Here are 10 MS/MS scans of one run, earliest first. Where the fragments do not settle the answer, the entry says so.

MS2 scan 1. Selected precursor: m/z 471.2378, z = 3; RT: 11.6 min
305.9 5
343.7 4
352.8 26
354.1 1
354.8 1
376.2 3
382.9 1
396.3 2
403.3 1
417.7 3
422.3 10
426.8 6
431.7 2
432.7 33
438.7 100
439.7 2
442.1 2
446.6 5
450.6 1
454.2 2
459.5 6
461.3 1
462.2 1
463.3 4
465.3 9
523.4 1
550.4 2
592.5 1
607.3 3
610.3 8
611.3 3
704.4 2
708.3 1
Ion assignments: y1+ = 376.2, y2+ = 463.3, y3+ = 550.4, y4+ = 607.3, y5+ = 704.4, y5++ = 352.8, y6++ = 396.3, b4+ = 708.3, b6++ = 431.7, y5-H2O++ = 343.7, b4-H3PO4+ = 610.3, b4-H3PO4++ = 305.9, parent-H3PO4+++ = 438.7, parent-H2O+++ = 465.3, b4-H3PO4+ M+1 = 611.3
Top hit: [+229.1629]-S[+79.9663]HSSPGSSK[+229.1629]
Confidence: 40%
Runners-up: [+229.1629]-SHS[+79.9663]SPGSSK[+229.1629] (40%); [+229.1629]-SHSS[+79.9663]PGSSK[+229.1629] (20%)
The site of the modification is ambiguous.
From protein: Protein piccolo (Pclo, Q9QYX7)
Residues: 4803-4811

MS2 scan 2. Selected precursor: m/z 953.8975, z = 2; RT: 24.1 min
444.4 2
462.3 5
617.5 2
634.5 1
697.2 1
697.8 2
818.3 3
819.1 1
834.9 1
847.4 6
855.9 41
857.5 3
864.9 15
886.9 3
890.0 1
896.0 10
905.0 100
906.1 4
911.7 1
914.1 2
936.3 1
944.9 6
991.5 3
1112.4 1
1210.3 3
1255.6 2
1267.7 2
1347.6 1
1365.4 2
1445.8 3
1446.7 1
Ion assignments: y4+ = 462.3, y11+ = 1210.3, b11+ = 1445.8, y11-H3PO4+ = 1112.4, b7-H3PO4+ = 991.5, b11-H3PO4+ = 1347.6, parent-H3PO4++ = 905.0, parent-H2O++ = 944.9, b11+ M+1 = 1446.7
Top hit: [+229.1629]-SGS[+79.9663]RPQS[+79.9663]PSGDAESR
Confidence: 40%
Runners-up: [+229.1629]-S[+79.9663]GSRPQS[+79.9663]PSGDAESR (35%)
The site of the modification is ambiguous.

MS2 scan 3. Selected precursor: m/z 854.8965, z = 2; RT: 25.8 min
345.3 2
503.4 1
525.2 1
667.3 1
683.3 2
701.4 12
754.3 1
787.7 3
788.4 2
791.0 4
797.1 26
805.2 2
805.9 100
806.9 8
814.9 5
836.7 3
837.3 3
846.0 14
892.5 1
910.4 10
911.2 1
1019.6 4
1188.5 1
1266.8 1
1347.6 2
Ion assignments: y5+ = 503.4, y7+ = 701.4, b1+ = 345.3, b4+ = 667.3, y13-H3PO4+ = 1266.8, y13-NH3+ = 1347.6, b7-H3PO4+ = 910.4, b9-H2O+ = 1188.5, parent-H3PO4++ = 805.9, parent-H2O++ = 846.0, b7-H3PO4+ M+1 = 911.2
Top hit: [+229.1629]-DQGHSS[+79.9663]SPTGSLAR
Confidence: 40%
Runners-up: [+229.1629]-DQGHSSS[+79.9663]PTGSLAR (40%); [+229.1629]-DQGHS[+79.9663]SSPTGSLAR (5%)
The site of the modification is ambiguous.
From protein: NHS-like protein 2 (Nhsl2, B1AXH1)
Residues: 295-308

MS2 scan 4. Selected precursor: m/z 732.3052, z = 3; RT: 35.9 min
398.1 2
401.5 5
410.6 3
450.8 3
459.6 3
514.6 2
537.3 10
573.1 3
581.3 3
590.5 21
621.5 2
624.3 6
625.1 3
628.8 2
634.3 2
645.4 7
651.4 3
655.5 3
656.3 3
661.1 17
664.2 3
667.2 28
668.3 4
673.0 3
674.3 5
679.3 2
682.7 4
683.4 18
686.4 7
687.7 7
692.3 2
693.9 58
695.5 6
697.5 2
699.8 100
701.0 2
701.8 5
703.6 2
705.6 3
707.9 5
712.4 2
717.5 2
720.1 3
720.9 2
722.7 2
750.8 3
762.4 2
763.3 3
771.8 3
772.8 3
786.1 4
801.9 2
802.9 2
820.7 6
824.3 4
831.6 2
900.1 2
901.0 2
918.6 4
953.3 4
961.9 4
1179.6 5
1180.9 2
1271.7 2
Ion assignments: y4+ = 537.3, y5+ = 624.3, y7+ = 824.3, y10+ = 1179.6, y10++ = 590.5, b4+ = 762.4, b9++ = 686.4, b10++ = 750.8, b8-H3PO4++ = 573.1, b10-H3PO4++ = 701.8, b15-H3PO4++ = 961.9, parent-H3PO4+++ = 699.8
Top hit: [+229.1629]-VS[+79.9663]EHSS[+79.9663]PEEEASPHQR
Confidence: 75%
Runners-up: [+229.1629]-VS[+79.9663]EHS[+79.9663]SPEEEASPHQR (20%)
The site of the modification is ambiguous.
From protein: Protein phosphatase 1 regulatory subunit 1B (Ppp1r1b, Q60829)
Residues: 41-56

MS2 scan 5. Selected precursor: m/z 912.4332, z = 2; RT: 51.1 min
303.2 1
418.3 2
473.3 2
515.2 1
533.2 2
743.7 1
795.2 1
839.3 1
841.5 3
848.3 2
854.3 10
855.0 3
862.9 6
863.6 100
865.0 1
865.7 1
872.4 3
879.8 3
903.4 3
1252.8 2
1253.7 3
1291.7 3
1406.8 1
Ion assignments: y3+ = 303.2, y4+ = 418.3, y5+ = 533.2, b3+ = 841.5, b7+ = 1291.7, y5-H2O+ = 515.2, b3-H3PO4+ = 743.7, parent-H3PO4++ = 863.6, parent-H2O++ = 903.4
Top hit: [+229.1629]-K[+229.1629]SS[+79.9663]TSFDDDAGR
Confidence: 45%
Runners-up: [+229.1629]-K[+229.1629]S[+79.9663]STSFDDDAGR (35%); [+229.1629]-K[+229.1629]SSTS[+79.9663]FDDDAGR (10%)
The site of the modification is ambiguous.
From protein: Protein piccolo (Pclo, Q9QYX7)
Residues: 1549-1560

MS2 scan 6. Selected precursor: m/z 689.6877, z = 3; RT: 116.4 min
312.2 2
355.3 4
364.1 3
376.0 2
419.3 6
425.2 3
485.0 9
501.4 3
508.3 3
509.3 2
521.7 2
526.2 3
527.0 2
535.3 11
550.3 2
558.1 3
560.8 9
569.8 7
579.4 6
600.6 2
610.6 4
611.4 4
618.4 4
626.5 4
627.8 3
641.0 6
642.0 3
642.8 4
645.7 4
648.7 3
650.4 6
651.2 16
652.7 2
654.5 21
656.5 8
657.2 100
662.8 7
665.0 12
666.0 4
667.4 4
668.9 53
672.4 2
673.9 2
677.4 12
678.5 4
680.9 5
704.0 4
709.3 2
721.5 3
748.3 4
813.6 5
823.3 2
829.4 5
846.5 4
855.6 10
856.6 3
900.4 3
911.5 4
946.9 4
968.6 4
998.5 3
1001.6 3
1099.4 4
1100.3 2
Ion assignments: y2+ = 312.2, y3+ = 425.2, y5+ = 677.4, y6+ = 748.3, y7+ = 911.5, y8+ = 998.5, y9+ = 1099.4, y9++ = 550.3, y12++ = 721.5, b4+ = 626.5, b6+ = 855.6, b7+ = 968.6, b7++ = 485.0, b8++ = 535.3, y4-H3PO4+ = 508.3, y5-H3PO4+ = 579.4, y6-H3PO4+ = 650.4, y8-H3PO4+ = 900.4, y9-H3PO4+ = 1001.6, b10-H2O++ = 651.2, parent-H3PO4+++ = 657.2, y5+ M+1 = 678.5, b6+ M+1 = 856.6, y9+ M+1 = 1100.3
Top hit: [+229.1629]-ALPDTQITSYAAT[+79.9663]LHR
Confidence: 75%
Runners-up: [+229.1629]-ALPDTQITS[+79.9663]YAATLHR (25%)
The site of the modification is ambiguous.
From protein: Hyccin 2 (Hycc2, Q8C729)
Residues: 18-33

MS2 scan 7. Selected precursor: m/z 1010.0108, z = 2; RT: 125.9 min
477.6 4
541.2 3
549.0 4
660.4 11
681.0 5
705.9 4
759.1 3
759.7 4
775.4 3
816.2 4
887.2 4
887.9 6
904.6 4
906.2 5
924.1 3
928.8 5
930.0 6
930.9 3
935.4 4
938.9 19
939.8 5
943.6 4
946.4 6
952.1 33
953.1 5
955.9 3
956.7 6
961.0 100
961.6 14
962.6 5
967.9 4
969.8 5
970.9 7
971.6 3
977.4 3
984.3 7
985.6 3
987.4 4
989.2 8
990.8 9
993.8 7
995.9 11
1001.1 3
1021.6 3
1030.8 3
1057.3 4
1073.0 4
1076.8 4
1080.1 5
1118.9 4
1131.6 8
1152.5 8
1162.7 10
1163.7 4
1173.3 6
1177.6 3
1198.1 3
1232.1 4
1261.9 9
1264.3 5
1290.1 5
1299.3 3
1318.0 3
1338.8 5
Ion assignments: y8+ = 1162.7, y9+ = 1261.9, b4-H3PO4+ = 660.4, parent-H3PO4++ = 961.0, y8+ M+1 = 1163.7
Top hit: [+229.1629]-METS[+79.9663]VSEIQVETK[+229.1629]
Confidence: 65%
Runners-up: [+229.1629]-MET[+79.9663]SVSEIQVETK[+229.1629] (25%)
The site of the modification is ambiguous.
From protein: A-kinase anchor protein 5 (Akap5, D3YVF0)
Residues: 1-13

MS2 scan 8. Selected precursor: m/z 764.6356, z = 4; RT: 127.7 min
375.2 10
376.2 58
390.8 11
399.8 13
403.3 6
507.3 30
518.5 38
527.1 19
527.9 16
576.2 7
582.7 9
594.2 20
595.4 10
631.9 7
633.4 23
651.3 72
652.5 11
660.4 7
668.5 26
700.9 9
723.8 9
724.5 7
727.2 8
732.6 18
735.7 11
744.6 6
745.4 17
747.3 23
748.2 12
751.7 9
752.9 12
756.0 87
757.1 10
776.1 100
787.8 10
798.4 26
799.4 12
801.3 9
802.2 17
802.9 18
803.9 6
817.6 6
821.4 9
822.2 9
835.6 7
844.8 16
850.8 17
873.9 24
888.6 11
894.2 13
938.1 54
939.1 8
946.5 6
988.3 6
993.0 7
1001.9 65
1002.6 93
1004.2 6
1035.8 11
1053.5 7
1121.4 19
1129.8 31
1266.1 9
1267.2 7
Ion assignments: y1+ = 376.2, y2+ = 507.3, y3+ = 594.2, y4+ = 651.3, y5+ = 798.4, y5++ = 399.8, y8+ = 1053.5, y16+++ = 747.3, b6+ = 946.5, b9++ = 776.1, b11++ = 873.9, b12++ = 938.1, b13++ = 1001.9, b16++ = 1129.8, y3-H2O+ = 576.2, b13-H2O++ = 993.0, b19-H2O++ = 1266.1, y3+ M+1 = 595.4, y4+ M+1 = 652.5, y5+ M+1 = 799.4
Top hit: [+229.1629]-TTS[+79.9663]FAESC[+57.0215]K[+229.1629]PVQQPSAFGSMK[+229.1629]
Confidence: 45%
Runners-up: [+229.1629]-TT[+79.9663]SFAESC[+57.0215]K[+229.1629]PVQQPSAFGSMK[+229.1629] (25%); [+229.1629]-T[+79.9663]TSFAESC[+57.0215]K[+229.1629]PVQQPSAFGSMK[+229.1629] (25%)
The site of the modification is ambiguous.
From protein: Glycogen synthase kinase-3 beta (Gsk3b, Q9WV60)
Residues: 7-27

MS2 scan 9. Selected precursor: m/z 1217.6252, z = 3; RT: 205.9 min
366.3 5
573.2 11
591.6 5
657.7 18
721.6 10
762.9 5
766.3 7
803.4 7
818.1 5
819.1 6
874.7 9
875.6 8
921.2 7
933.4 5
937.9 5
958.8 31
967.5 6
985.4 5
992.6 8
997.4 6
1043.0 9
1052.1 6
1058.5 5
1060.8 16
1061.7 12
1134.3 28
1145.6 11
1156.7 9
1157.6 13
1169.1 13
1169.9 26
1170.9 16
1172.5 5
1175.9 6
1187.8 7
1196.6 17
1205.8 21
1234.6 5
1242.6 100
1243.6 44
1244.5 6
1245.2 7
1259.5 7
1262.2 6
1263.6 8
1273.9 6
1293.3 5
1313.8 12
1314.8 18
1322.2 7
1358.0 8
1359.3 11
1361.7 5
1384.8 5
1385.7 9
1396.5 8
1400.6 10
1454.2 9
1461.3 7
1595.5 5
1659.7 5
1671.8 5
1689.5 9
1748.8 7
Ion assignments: y6+ = 803.4, y9+ = 1058.5, y10+ = 1145.6, y10++ = 573.2, y11+ = 1242.6, y12+ = 1313.8, y12++ = 657.7, y13+ = 1384.8, b5+ = 721.6, b10+ = 1234.6, b15++ = 874.7, b17++ = 967.5, b19++ = 1060.8, b20++ = 1134.3, b21++ = 1169.9, b17-H2O++ = 958.8, b22-H2O++ or b22-NH3++ = 1196.6, y11+ M+1 = 1243.6
Top hit: [+229.1629]-GAS[+79.9663]PVPESSLTADLLSVDAFAAPSPASTASPAK[+229.1629]
Confidence: 65%
Runners-up: [+229.1629]-GASPVPES[+79.9663]SLTADLLSVDAFAAPSPASTASPAK[+229.1629] (10%); [+229.1629]-GASPVPESS[+79.9663]LTADLLSVDAFAAPSPASTASPAK[+229.1629] (10%)
The site of the modification is ambiguous.
From protein: Clathrin coat assembly protein AP180 (Snap91, Q61548)
Residues: 598-630

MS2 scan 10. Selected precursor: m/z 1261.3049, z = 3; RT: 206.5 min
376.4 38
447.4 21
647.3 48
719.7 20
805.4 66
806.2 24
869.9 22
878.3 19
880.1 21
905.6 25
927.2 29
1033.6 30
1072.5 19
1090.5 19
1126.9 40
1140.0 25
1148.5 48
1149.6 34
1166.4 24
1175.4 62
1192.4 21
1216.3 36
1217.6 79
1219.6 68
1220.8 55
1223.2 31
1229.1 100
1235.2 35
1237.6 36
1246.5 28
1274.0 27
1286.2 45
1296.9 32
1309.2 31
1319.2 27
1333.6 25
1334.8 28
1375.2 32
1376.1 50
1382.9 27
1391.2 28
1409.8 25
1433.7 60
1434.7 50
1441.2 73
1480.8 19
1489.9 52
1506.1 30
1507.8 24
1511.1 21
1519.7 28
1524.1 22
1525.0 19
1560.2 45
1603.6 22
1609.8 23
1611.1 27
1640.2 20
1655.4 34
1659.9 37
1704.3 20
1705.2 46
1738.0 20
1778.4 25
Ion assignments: y2+ = 447.4, y4+ = 647.3, y6+ = 805.4, y8+ = 1033.6, y9+ = 1148.5, y10+ = 1219.6, y12+ = 1433.7, y19++ = 1072.5, b14++ = 869.9, b19++ = 1140.0, b20++ = 1175.4, b24++ = 1375.2, b19-H3PO4++ = 1090.5, b28-H3PO4++ = 1519.7, b20-NH3++ or b20-H2O++ = 1166.4, b27-NH3++ or b27-H2O++ = 1524.1, parent-H3PO4+++ = 1229.1, y6+ M+1 = 806.2, y9+ M+1 = 1149.6, y10+ M+1 = 1220.8, y12+ M+1 = 1434.7
Top hit: [+229.1629]-HLSNVSSTGS[+79.9663]IDMVDSPQLATLADEVSASLAK[+229.1629]
Confidence: 30%
Runners-up: [+229.1629]-HLSNVSSTGSIDMVDS[+79.9663]PQLATLADEVSASLAK[+229.1629] (20%); [+229.1629]-HLSNVSST[+79.9663]GSIDMVDSPQLATLADEVSASLAK[+229.1629] (15%); [+229.1629]-HLS[+79.9663]NVSSTGSIDMVDSPQLATLADEVSASLAK[+229.1629] (5%)
The site of the modification is ambiguous.

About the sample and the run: Sample organism: Mus musculus. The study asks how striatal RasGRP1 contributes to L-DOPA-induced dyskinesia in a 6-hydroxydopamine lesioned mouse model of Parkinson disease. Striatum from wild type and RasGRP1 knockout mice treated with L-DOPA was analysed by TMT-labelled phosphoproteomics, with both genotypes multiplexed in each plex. Striatum lysed in RIPA, acetone precipitated, reduced/alkylated, trypsin digested, TMT labelled and pooled; phosphopeptides enriched with Fe-NTA; nanoLC on PepMap C18 (240 min gradient), Orbitrap Fusion SPS-MS3. Proteolytic enzyme: trypsin. Instrument = Orbitrap Fusion; fragmentation = CID. MS2 resolution: low (0.5 m/z tolerance).